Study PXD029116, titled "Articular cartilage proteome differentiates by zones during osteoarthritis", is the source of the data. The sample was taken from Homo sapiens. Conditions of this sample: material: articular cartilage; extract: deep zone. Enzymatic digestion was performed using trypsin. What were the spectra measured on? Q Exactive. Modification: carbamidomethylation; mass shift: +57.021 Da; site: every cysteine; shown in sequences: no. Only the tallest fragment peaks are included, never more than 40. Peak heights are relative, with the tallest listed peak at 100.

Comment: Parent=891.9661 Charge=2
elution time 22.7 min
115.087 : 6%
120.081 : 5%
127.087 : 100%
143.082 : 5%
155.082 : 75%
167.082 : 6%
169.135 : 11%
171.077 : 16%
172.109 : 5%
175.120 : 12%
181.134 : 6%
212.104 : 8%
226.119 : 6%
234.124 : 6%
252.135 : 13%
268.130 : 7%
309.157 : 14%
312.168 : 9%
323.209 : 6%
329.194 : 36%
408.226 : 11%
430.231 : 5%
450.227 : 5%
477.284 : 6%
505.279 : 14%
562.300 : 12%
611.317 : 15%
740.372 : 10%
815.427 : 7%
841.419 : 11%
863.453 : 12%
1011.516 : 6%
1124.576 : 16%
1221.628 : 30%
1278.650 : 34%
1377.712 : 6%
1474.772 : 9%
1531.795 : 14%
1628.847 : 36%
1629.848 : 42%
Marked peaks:
127.087,a2
143.082,int P(ox)G-CO
155.082,b2
171.077,int P(ox)G
175.120,y1
226.119,int GPA
234.124,b3-H2O
252.135,b3
268.130,int GPP(ox)
309.157,b4
312.168,y3-NH3
329.194,y3
408.226,int PGPVG
477.284,a6
505.279,b6
562.300,b7
611.317,y13++
740.372,y8
841.419,y9
863.453,y19++
1124.576,y12
1221.628,y13
1278.650,y14
1377.712,y15
1474.772,y16
1531.795,y17
1628.847,y18
1629.848,y18 isotope
Leading candidate: GPPGPVGPP(ox)GLTGPAGEPGR, 75%